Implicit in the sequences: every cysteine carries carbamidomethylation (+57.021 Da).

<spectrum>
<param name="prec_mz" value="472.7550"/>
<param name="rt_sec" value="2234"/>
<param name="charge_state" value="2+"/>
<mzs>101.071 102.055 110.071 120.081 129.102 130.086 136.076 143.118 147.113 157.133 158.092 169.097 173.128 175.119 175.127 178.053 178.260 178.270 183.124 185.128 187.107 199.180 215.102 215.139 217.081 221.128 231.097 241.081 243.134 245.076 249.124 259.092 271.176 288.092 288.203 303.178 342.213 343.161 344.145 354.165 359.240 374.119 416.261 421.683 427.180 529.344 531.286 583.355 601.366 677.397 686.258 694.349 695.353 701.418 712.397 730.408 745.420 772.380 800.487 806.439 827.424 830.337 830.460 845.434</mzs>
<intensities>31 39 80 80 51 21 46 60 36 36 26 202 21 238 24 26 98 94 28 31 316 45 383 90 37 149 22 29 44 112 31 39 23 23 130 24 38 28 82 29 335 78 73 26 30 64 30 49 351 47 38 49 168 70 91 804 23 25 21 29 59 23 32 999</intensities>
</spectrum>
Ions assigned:
immonium E: 102.055
int(IA-28): 157.133
y1-17: 158.092
y1: 175.119
int(IA): 185.128
a2: 187.107
b2: 215.102
int(EI-28): 215.139
int(DE-28): 217.081
int(EE-28): 231.097
int(EE-18): 241.081
int(EI): 243.134
int(DE): 245.076
int(EE): 259.092
y2-17: 271.176
y2: 288.203
y3-17: 342.213
b3: 344.145
y3: 359.240
int(DEE): 374.119
y5-18: 583.355
y5: 601.366
y6-18: 712.397
y6: 730.408
y7-18: 827.424
y7: 845.434
Best candidate: VDEEIALR [secure]
PTMs: none; Elemental formula: C40H69N11O15; Calculated mass: 943.4975 Da; Precursor mass error: -2.1 ppm; Matched intensity: 69%; Bond coverage: 6 of 7; Residues the ladder does not order: E4-I5

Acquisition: Experimental condition: organism: Papio (baboon). Protein digestion was performed with trypsin. Which instrument and fragmentation? Orbitrap Fusion Lumos and HCD.